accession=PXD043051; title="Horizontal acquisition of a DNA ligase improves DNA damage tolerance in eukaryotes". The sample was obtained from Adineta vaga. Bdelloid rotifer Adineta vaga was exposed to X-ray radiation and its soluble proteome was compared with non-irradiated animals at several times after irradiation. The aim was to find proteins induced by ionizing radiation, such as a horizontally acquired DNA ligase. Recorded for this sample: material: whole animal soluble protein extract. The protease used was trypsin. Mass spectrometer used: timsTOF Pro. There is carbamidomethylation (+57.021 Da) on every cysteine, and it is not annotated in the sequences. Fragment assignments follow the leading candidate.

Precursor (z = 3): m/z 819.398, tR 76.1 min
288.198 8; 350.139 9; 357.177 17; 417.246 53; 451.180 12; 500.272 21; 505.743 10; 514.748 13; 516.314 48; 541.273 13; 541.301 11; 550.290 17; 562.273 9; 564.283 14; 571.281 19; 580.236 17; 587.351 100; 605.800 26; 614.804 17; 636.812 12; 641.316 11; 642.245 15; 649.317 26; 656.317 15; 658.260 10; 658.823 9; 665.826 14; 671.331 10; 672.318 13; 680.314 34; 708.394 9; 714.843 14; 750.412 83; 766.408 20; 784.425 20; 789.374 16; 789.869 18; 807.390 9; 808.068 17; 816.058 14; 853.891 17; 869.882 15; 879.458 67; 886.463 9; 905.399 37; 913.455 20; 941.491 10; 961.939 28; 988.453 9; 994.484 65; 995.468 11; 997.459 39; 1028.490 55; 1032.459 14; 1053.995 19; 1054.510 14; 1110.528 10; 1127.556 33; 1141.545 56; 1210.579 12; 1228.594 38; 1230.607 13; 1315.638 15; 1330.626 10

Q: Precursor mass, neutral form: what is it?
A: 2455.172 Da. Working: subtract the proton mass 1.00728 from the m/z, then multiply by 3.

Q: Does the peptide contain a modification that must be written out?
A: No, nothing to report.

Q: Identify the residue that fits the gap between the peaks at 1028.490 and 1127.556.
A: The gap amounts to 99.066; the matching residue is valine (V) at residue mass 99.068.

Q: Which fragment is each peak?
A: 417.246: y_3+ +EIR, 516.314: y_4+ +V, 587.351: y_5+ +A, 750.412: y_6+ +Y, 879.458: y_7+ +E, 994.484: y_8+ +D, 1141.545: y_9+ +F, 571.281: y_9++, 500.272: b_4+, 671.331: b_6+ +GN, 784.425: b_7+ +L, 913.455: b_8+ +E, 1028.490: b_9+ +D, 514.748: b_9++, 1127.556: b_10+ +V, 564.283: b_10++, 1228.594: b_11+ +T, 614.804: b_11++, 1315.638: b_12+ +S, 789.374: b_14++ +FD, 853.891: b_15++ +E, 562.273: y_9-H2O++, 656.317: y_11-H2O++, 766.408: b_7-H2O+, 505.743: b_9-H2O++, 1110.528: b_10-NH3+, 605.800: b_11-H2O++, 649.317: b_12-H2O++, 961.939: b_17-H2O++, 357.177: int NLE, 451.180: int TSFD, 789.869: b_14++ M+1

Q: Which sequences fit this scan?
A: EKLEGNLEDVTSFDEYAVEIR
Estimated confidence: 0.99
Other possibilities: -

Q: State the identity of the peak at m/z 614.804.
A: m/z 614.804 is labelled b_11++, which refers to the first 11 residues (EKLEGNLEDVT), charge 2+.

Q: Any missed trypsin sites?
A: 1; cleavage was missed after K2.